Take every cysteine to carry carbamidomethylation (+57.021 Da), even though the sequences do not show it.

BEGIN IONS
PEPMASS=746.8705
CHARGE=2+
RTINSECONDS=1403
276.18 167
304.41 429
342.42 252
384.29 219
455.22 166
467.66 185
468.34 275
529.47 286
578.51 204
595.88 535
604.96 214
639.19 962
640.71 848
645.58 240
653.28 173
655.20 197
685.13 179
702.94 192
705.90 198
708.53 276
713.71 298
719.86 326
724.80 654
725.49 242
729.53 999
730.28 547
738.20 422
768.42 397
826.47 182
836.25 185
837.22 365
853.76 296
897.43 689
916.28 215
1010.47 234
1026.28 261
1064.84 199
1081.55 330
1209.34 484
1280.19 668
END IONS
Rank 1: IVAQAIEEGDYER, firm, 99%
Modified residues: none
Chemical formula: C64H101N17O24
Theoretical neutral mass: 1491.7205 Da
Precursor mass error: +4.0 ppm
Explained intensity: 43%
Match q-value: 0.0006
Source protein: 4-diphosphocytidyl-2-C-methyl-D-erythritol kinase (ispE, A0A2T5IPD2)
Residues: 197-209
Species: Trichococcus patagoniensis
Measured neutral mass: 1491.726 Da
Order taken from the database: I1-V2, G9-Y11, E12-R13
Fragment matches: 639.19 [y5], 640.71 [y11²⁺], 897.43 [y7], 1209.34 [y10], 304.41 [y2], 738.20 [precursor-H2O²⁺], 768.42 [y6], 1081.55 [y9], 708.53 [b7-NH3], 725.49 [b7], 1010.47 [y8], 384.29 [a4], 578.51 [b6-H2O], 826.47 [a8], 455.22 [a5]

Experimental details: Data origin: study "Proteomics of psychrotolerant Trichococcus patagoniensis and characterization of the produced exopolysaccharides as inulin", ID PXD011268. Sample organism: Trichococcus patagoniensis. Cells lysed by French press; 40 µg protein run briefly on SDS gel, Coomassie stained, reduced and carbamidomethylated, cut into 4 slices, in-gel trypsin digestion; nanoLC–LTQ-Orbitrap XL MS/MS. Experimental condition: strain: DSM 18806T; material: cells; treatment: growth at 30 °C; extract: French press lysate, in-gel tryptic digest; fraction: gel slice c. Protease: trypsin. Fragmentation used: CID. Expect fragment mass errors of up to 0.5 m/z.